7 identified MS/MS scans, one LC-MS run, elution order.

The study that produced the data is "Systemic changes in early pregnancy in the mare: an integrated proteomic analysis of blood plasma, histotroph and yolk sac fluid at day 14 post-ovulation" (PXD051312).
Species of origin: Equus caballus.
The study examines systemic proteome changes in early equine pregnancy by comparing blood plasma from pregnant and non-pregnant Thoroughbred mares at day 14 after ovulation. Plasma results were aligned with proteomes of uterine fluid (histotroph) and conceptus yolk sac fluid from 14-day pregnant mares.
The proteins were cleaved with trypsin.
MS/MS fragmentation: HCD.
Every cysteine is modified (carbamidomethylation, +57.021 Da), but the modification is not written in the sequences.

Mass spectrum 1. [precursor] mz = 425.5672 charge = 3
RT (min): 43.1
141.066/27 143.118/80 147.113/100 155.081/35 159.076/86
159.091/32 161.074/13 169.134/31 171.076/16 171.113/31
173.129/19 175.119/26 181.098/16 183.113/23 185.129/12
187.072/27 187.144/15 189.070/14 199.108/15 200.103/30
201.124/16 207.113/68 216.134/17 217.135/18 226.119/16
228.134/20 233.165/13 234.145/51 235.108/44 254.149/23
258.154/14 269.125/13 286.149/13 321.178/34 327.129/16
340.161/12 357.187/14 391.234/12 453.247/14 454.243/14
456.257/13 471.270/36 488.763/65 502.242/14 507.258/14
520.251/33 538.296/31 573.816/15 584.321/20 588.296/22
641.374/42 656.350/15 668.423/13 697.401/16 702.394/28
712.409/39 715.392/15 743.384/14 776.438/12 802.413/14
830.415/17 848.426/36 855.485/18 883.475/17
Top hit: AGAVAERLWSSK [very high]
Mods: none; Monoisotopic mass: 1273.6779 Da; Precursor mass error: +1.5 ppm; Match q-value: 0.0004; Order taken from the database: A1-G2, R7-L8
Identified fragments:
141.066/27(unassigned) 143.118/80(unassigned) 147.113/100(y1) 155.081/35(unassigned) 159.076/86(unassigned)
159.091/32(immonium W) 161.074/13(unassigned) 169.134/31(unassigned) 171.076/16(unassigned) 171.113/31(unassigned)
173.129/19(unassigned) 175.119/26(unassigned) 181.098/16(unassigned) 183.113/23(unassigned) 185.129/12(unassigned)
187.072/27(unassigned) 187.144/15(unassigned) 189.070/14(unassigned) 199.108/15(unassigned) 200.103/30(b3)
201.124/16(unassigned) 207.113/68(unassigned) 216.134/17(y2-H2O) 217.135/18(unassigned) 226.119/16(unassigned)
228.134/20(internal GAV) 233.165/13(unassigned) 234.145/51(y2) 235.108/44(unassigned) 254.149/23(unassigned)
258.154/14(unassigned) 269.125/13(unassigned) 286.149/13(unassigned) 321.178/34(y3) 327.129/16(unassigned)
340.161/12(unassigned) 357.187/14(internal AER) 391.234/12(unassigned) 453.247/14(y7++) 454.243/14(unassigned)
456.257/13(internal VAER) 471.270/36(unassigned) 488.763/65(y8++) 502.242/14(unassigned) 507.258/14(y4)
520.251/33(unassigned) 538.296/31(y9++) 573.816/15(y10++) 584.321/20(unassigned) 588.296/22(unassigned)
641.374/42(unassigned) 656.350/15(unassigned) 668.423/13(unassigned) 697.401/16(unassigned) 702.394/28(unassigned)
712.409/39(unassigned) 715.392/15(unassigned) 743.384/14(unassigned) 776.438/12(y6) 802.413/14(unassigned)
830.415/17(unassigned) 848.426/36(unassigned) 855.485/18(unassigned) 883.475/17(unassigned)

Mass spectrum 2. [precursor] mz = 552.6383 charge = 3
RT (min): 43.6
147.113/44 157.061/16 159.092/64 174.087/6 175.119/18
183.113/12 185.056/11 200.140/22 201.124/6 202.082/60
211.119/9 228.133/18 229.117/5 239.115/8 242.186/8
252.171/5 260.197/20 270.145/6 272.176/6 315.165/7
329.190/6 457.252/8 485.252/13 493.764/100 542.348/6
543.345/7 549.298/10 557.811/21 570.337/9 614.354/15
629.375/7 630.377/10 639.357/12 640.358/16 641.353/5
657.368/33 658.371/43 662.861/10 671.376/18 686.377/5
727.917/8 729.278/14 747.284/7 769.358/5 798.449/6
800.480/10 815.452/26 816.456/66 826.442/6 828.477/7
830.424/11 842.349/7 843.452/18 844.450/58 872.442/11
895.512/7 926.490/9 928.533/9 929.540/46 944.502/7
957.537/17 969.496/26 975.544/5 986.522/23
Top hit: SNLNLKPGECLRVR [high]
Mods: only the fixed ones; Monoisotopic mass: 1654.8937 Da; Precursor mass error: -0.4 ppm; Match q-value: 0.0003; Order taken from the database: S1-N2, P7-V13
Identified fragments:
147.113/44(unassigned) 157.061/16(unassigned) 159.092/64(unassigned) 174.087/6(a2) 175.119/18(y1)
183.113/12(unassigned) 185.056/11(b2-NH3) 200.140/22(unassigned) 201.124/6(unassigned) 202.082/60(b2)
211.119/9(unassigned) 228.133/18(unassigned) 229.117/5(unassigned) 239.115/8(unassigned) 242.186/8(unassigned)
252.171/5(unassigned) 260.197/20(unassigned) 270.145/6(unassigned) 272.176/6(unassigned) 315.165/7(b3)
329.190/6(unassigned) 457.252/8(unassigned) 485.252/13(y8-NH3++) 493.764/100(y8++) 542.348/6(unassigned)
543.345/7(unassigned) 549.298/10(y9-NH3++) 557.811/21(y9++) 570.337/9(unassigned) 614.354/15(y10++)
629.375/7(unassigned) 630.377/10(unassigned) 639.357/12(unassigned) 640.358/16(unassigned) 641.353/5(unassigned)
657.368/33(unassigned) 658.371/43(unassigned) 662.861/10(y11-NH3++) 671.376/18(y11++) 686.377/5(y5-NH3)
727.917/8(y12++) 729.278/14(unassigned) 747.284/7(unassigned) 769.358/5(unassigned) 798.449/6(unassigned)
800.480/10(unassigned) 815.452/26(unassigned) 816.456/66(unassigned) 826.442/6(unassigned) 828.477/7(unassigned)
830.424/11(unassigned) 842.349/7(unassigned) 843.452/18(unassigned) 844.450/58(unassigned) 872.442/11(y7-NH3)
895.512/7(unassigned) 926.490/9(unassigned) 928.533/9(unassigned) 929.540/46(unassigned) 944.502/7(unassigned)
957.537/17(unassigned) 969.496/26(y8-NH3) 975.544/5(unassigned) 986.522/23(y8)

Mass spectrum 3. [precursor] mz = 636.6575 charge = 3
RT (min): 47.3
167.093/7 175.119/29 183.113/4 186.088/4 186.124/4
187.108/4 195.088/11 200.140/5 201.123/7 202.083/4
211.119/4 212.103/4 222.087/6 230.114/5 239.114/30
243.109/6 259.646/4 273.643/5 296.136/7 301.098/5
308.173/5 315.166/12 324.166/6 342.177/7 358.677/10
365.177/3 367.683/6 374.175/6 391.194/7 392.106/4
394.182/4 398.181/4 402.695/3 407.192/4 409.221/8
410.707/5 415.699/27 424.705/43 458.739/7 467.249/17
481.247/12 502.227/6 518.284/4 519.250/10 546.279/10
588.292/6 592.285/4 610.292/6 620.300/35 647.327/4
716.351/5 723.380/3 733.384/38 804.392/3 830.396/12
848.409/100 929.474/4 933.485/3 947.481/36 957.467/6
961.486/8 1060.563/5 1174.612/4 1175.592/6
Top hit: THGIHTSNIVDLTQTDR [very high]
Mods: none; Monoisotopic mass: 1906.9497 Da; Precursor mass error: +0.5 ppm; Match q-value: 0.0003; Order taken from the database: T1-H2, T15-D16
Identified fragments:
167.093/7(internal HG-CO) 175.119/29(y1) 183.113/4(unassigned) 186.088/4(unassigned) 186.124/4(unassigned)
187.108/4(unassigned) 195.088/11(internal HG) 200.140/5(unassigned) 201.123/7(unassigned) 202.083/4(internal SN)
211.119/4(a2) 212.103/4(internal TQ-H2O) 222.087/6(unassigned) 230.114/5(internal TQ) 239.114/30(b2)
243.109/6(unassigned) 259.646/4(unassigned) 273.643/5(b5++) 296.136/7(b3) 301.098/5(unassigned)
308.173/5(internal HGI) 315.166/12(b6-H2O++) 324.166/6(b6++) 342.177/7(unassigned) 358.677/10(b7-H2O++)
365.177/3(unassigned) 367.683/6(b7++) 374.175/6(unassigned) 391.194/7(y3) 392.106/4(unassigned)
394.182/4(unassigned) 398.181/4(unassigned) 402.695/3(unassigned) 407.192/4(unassigned) 409.221/8(b4)
410.707/5(unassigned) 415.699/27(b8-H2O++) 424.705/43(b8++) 458.739/7(unassigned) 467.249/17(unassigned)
481.247/12(b9++) 502.227/6(y4-NH3) 518.284/4(a5) 519.250/10(y4) 546.279/10(b5)
588.292/6(b11++) 592.285/4(unassigned) 610.292/6(unassigned) 620.300/35(y5) 647.327/4(b6)
716.351/5(b7-H2O) 723.380/3(unassigned) 733.384/38(y6) 804.392/3(unassigned) 830.396/12(b8-H2O)
848.409/100(b8) 929.474/4(y8-H2O) 933.485/3(a9) 947.481/36(y8) 957.467/6(unassigned)
961.486/8(b9) 1060.563/5(b10) 1174.612/4(y10) 1175.592/6(b11)

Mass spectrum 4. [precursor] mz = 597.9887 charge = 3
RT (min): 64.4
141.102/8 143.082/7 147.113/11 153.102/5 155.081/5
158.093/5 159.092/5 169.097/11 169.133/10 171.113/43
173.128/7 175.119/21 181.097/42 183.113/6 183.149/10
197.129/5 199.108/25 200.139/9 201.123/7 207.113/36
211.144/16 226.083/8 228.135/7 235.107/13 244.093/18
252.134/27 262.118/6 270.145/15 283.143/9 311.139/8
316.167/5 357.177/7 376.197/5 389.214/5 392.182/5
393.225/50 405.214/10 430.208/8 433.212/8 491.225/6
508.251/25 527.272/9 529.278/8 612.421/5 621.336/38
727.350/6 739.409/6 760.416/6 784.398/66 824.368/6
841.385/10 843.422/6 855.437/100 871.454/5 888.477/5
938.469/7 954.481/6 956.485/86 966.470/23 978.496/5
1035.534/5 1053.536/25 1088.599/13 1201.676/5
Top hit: AYENLISLQENELKK [high]
Mods: none; Monoisotopic mass: 1790.9414 Da; Precursor mass error: +1.6 ppm; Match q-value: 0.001; Order taken from the database: A1-Y2, E3-L5, S7-L8, E10-K14
Identified fragments:
141.102/8(unassigned) 143.082/7(unassigned) 147.113/11(y1) 153.102/5(unassigned) 155.081/5(unassigned)
158.093/5(unassigned) 159.092/5(unassigned) 169.097/11(unassigned) 169.133/10(unassigned) 171.113/43(unassigned)
173.128/7(unassigned) 175.119/21(unassigned) 181.097/42(unassigned) 183.113/6(unassigned) 183.149/10(unassigned)
197.129/5(unassigned) 199.108/25(unassigned) 200.139/9(unassigned) 201.123/7(unassigned) 207.113/36(a2)
211.144/16(unassigned) 226.083/8(unassigned) 228.135/7(unassigned) 235.107/13(b2) 244.093/18(unassigned)
252.134/27(unassigned) 262.118/6(unassigned) 270.145/15(unassigned) 283.143/9(unassigned) 311.139/8(unassigned)
316.167/5(unassigned) 357.177/7(unassigned) 376.197/5(unassigned) 389.214/5(unassigned) 392.182/5(unassigned)
393.225/50(unassigned) 405.214/10(unassigned) 430.208/8(unassigned) 433.212/8(unassigned) 491.225/6(unassigned)
508.251/25(unassigned) 527.272/9(unassigned) 529.278/8(unassigned) 612.421/5(unassigned) 621.336/38(unassigned)
727.350/6(unassigned) 739.409/6(unassigned) 760.416/6(y6) 784.398/66(unassigned) 824.368/6(unassigned)
841.385/10(unassigned) 843.422/6(unassigned) 855.437/100(unassigned) 871.454/5(y7-NH3) 888.477/5(y7)
938.469/7(unassigned) 954.481/6(unassigned) 956.485/86(unassigned) 966.470/23(unassigned) 978.496/5(unassigned)
1035.534/5(unassigned) 1053.536/25(unassigned) 1088.599/13(y9) 1201.676/5(y10)

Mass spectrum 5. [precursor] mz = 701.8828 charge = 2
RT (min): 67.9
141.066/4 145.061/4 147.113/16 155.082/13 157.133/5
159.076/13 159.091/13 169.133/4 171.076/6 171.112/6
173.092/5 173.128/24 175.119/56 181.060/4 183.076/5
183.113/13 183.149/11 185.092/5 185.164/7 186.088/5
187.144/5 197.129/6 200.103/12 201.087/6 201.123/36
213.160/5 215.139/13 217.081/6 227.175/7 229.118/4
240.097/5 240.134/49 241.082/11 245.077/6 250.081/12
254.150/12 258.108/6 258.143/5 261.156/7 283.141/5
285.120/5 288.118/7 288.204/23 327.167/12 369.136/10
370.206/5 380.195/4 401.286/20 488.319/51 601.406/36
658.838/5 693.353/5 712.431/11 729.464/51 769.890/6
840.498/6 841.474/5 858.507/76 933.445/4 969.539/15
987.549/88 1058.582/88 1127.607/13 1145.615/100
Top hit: GSLSAEEQLSLIR [very high]
Mods: none; Monoisotopic mass: 1401.7464 Da; Precursor mass error: +3.3 ppm; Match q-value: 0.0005; Order taken from the database: G1-S2
Identified fragments:
141.066/4(internal SA-H2O) 145.061/4(b2) 147.113/16(unassigned) 155.082/13(unassigned) 157.133/5(unassigned)
159.076/13(internal SA) 159.091/13(unassigned) 169.133/4(unassigned) 171.076/6(unassigned) 171.112/6(unassigned)
173.092/5(internal AE-CO) 173.128/24(internal SL-CO) 175.119/56(y1) 181.060/4(unassigned) 183.076/5(internal AE-H2O)
183.113/13(internal SL-H2O) 183.149/11(unassigned) 185.092/5(unassigned) 185.164/7(unassigned) 186.088/5(unassigned)
187.144/5(unassigned) 197.129/6(unassigned) 200.103/12(unassigned) 201.087/6(internal AE) 201.123/36(internal SL)
213.160/5(unassigned) 215.139/13(unassigned) 217.081/6(unassigned) 227.175/7(internal LI) 229.118/4(unassigned)
240.097/5(internal EQ-H2O) 240.134/49(b3-H2O) 241.082/11(unassigned) 245.077/6(unassigned) 250.081/12(unassigned)
254.150/12(unassigned) 258.108/6(internal EQ) 258.143/5(b3) 261.156/7(unassigned) 283.141/5(unassigned)
285.120/5(unassigned) 288.118/7(internal SAE) 288.204/23(y2) 327.167/12(b4-H2O) 369.136/10(unassigned)
370.206/5(unassigned) 380.195/4(unassigned) 401.286/20(y3) 488.319/51(y4) 601.406/36(y5)
658.838/5(unassigned) 693.353/5(unassigned) 712.431/11(y6-NH3) 729.464/51(y6) 769.890/6(unassigned)
840.498/6(y7-H2O) 841.474/5(y7-NH3) 858.507/76(y7) 933.445/4(unassigned) 969.539/15(y8-H2O)
987.549/88(y8) 1058.582/88(y9) 1127.607/13(y10-H2O) 1145.615/100(y10)

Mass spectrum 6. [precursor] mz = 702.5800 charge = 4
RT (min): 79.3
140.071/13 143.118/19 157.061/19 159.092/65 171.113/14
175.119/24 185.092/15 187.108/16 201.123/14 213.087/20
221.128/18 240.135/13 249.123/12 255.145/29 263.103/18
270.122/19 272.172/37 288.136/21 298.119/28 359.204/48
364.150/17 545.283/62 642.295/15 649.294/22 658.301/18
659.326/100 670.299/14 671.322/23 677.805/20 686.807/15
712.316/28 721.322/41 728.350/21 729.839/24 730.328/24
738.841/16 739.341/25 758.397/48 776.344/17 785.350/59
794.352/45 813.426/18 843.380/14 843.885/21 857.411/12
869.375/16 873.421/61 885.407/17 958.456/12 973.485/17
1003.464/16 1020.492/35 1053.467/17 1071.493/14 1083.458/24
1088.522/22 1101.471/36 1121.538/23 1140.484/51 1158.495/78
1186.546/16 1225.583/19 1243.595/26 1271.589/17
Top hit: ETADSFHREIEGSQVTFDVNWSPR [very high]
Mods: none; Monoisotopic mass: 2806.2947 Da; Precursor mass error: -1.3 ppm; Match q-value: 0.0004; Order taken from the database: E1-I10
Identified fragments:
140.071/13(unassigned) 143.118/19(unassigned) 157.061/19(unassigned) 159.092/65(immonium W) 171.113/14(unassigned)
175.119/24(y1) 185.092/15(internal SP) 187.108/16(unassigned) 201.123/14(internal VT) 213.087/20(b2-H2O)
221.128/18(internal TF-CO) 240.135/13(unassigned) 249.123/12(internal TF) 255.145/29(y2-NH3) 263.103/18(internal FD)
270.122/19(unassigned) 272.172/37(y2) 288.136/21(unassigned) 298.119/28(unassigned) 359.204/48(y3)
364.150/17(internal TFD) 545.283/62(y4) 642.295/15(y5-NH3) 649.294/22(b11-H2O++) 658.301/18(b11++)
659.326/100(y5) 670.299/14(unassigned) 671.322/23(unassigned) 677.805/20(b12-H2O++) 686.807/15(b12++)
712.316/28(unassigned) 721.322/41(b13-H2O++) 728.350/21(unassigned) 729.839/24(unassigned) 730.328/24(b13++)
738.841/16(unassigned) 739.341/25(unassigned) 758.397/48(y6) 776.344/17(unassigned) 785.350/59(b14-H2O++)
794.352/45(b14++) 813.426/18(unassigned) 843.380/14(unassigned) 843.885/21(b15++) 857.411/12(unassigned)
869.375/16(unassigned) 873.421/61(y7) 885.407/17(b16-H2O++) 958.456/12(unassigned) 973.485/17(unassigned)
1003.464/16(y8-NH3) 1020.492/35(y8) 1053.467/17(unassigned) 1071.493/14(unassigned) 1083.458/24(unassigned)
1088.522/22(unassigned) 1101.471/36(unassigned) 1121.538/23(y9) 1140.484/51(unassigned) 1158.495/78(unassigned)
1186.546/16(b10) 1225.583/19(unassigned) 1243.595/26(unassigned) 1271.589/17(unassigned)

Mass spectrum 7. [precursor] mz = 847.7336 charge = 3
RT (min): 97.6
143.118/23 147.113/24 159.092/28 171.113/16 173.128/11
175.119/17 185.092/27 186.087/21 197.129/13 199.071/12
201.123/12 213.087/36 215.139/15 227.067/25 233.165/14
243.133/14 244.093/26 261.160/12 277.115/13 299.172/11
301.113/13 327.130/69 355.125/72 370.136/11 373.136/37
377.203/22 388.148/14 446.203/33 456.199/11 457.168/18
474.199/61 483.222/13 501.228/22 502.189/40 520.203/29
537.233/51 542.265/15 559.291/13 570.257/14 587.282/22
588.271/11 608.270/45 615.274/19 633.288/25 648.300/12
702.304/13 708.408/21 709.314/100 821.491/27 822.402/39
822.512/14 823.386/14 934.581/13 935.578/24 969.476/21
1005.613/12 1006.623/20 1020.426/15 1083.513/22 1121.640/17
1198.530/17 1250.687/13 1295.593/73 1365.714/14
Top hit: EDQFLSDGQLLPDNFITACTEK [very high]
Mods: only the fixed ones; Monoisotopic mass: 2540.1741 Da; Precursor mass error: +1.9 ppm; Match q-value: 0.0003; Order taken from the database: E1-Q3, S6-Q9, T20-E21
Identified fragments:
143.118/23(unassigned) 147.113/24(y1) 159.092/28(unassigned) 171.113/16(unassigned) 173.128/11(internal LS-CO)
175.119/17(unassigned) 185.092/27(internal PD-CO) 186.087/21(internal GQ) 197.129/13(internal IT-H2O) 199.071/12(unassigned)
201.123/12(internal LS) 213.087/36(internal PD) 215.139/15(internal IT) 227.067/25(b2-H2O) 233.165/14(internal FL-CO)
243.133/14(unassigned) 244.093/26(internal DQ) 261.160/12(internal FL) 277.115/13(unassigned) 299.172/11(internal GQL)
301.113/13(internal DGQ) 327.130/69(internal PDN) 355.125/72(b3-H2O) 370.136/11(unassigned) 373.136/37(b3)
377.203/22(y3) 388.148/14(internal SDGQ) 446.203/33(internal ITAC) 456.199/11(unassigned) 457.168/18(unassigned)
474.199/61(internal PDNF) 483.222/13(unassigned) 501.228/22(unassigned) 502.189/40(b4-H2O) 520.203/29(b4)
537.233/51(y4) 542.265/15(y9++) 559.291/13(unassigned) 570.257/14(unassigned) 587.282/22(internal PDNFI)
588.271/11(unassigned) 608.270/45(y5) 615.274/19(b5-H2O) 633.288/25(b5) 648.300/12(y11++)
702.304/13(b6-H2O) 708.408/21(unassigned) 709.314/100(y6) 821.491/27(unassigned) 822.402/39(y7)
822.512/14(unassigned) 823.386/14(unassigned) 934.581/13(unassigned) 935.578/24(unassigned) 969.476/21(y8)
1005.613/12(unassigned) 1006.623/20(unassigned) 1020.426/15(b9) 1083.513/22(y9) 1121.640/17(unassigned)
1198.530/17(y10) 1250.687/13(unassigned) 1295.593/73(y11) 1365.714/14(unassigned)